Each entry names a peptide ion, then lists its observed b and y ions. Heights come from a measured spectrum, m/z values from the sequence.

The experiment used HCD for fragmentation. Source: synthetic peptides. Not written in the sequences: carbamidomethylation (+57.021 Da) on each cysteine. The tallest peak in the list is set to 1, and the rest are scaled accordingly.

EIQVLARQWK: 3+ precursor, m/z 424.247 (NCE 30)
(147.113 0.216) = y1
(243.134 0.017) = b2
(309.180 0.014) = y4(2+)
(333.192 0.079) = y2
(344.698 0.311) = y5(2+)
(401.240 1.000) = y6(2+)
(450.774 0.792) = y7(2+)
(461.251 0.013) = y3
(514.804 0.407) = y8(2+)
(571.346 0.063) = y9(2+)
(617.352 0.076) = y4
(688.389 0.368) = y5
(801.473 0.399) = y6
(900.541 0.062) = y7

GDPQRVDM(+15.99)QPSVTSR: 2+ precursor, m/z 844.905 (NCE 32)
(175.119 0.060) = y1
(262.151 0.012) = y2
(363.199 0.017) = y3
(462.267 0.006) = y4
(554.268 0.016) = b5
(646.352 0.068) = y6
(653.337 0.006) = b6
(710.354 0.007) = y12(2+)
(758.880 1.000) = y13(2+)
(768.363 0.076) = b7
(774.410 0.022) = y7
(921.446 0.056) = y8
(1036.473 0.009) = y9
(1043.458 0.021) = b9
(1135.541 0.009) = y10

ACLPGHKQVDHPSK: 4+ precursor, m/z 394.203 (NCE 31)
(147.113 0.367) = y1
(166.102 0.134) = y3(2+)
(232.075 0.585) = b2
(234.145 0.276) = y2
(234.632 0.098) = y4(2+)
(313.507 0.060) = y8(3+)
(331.198 0.962) = y3
(359.193 0.115) = y9(3+)
(378.200 0.066) = y10(3+)
(410.551 0.709) = y11(3+)
(468.257 0.278) = y4
(469.756 0.141) = y8(2+)
(538.286 0.286) = y9(2+)
(566.797 0.249) = y10(2+)
(583.283 0.118) = y5
(615.323 1.000) = y11(2+)
(682.352 0.107) = y6
(810.410 0.185) = y7
(938.505 0.184) = y8

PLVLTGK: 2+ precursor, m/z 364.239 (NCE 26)
(147.113 0.087) = y1
(204.134 0.168) = y2
(211.144 0.470) = b2
(259.171 0.004) = y5(2+)
(305.182 0.316) = y3
(310.213 0.131) = b3
(315.713 0.008) = y6(2+)
(418.266 0.310) = y4
(423.297 0.029) = b4
(517.334 1.000) = y5
(524.344 0.010) = b5
(581.366 0.011) = b6
(630.419 0.604) = y6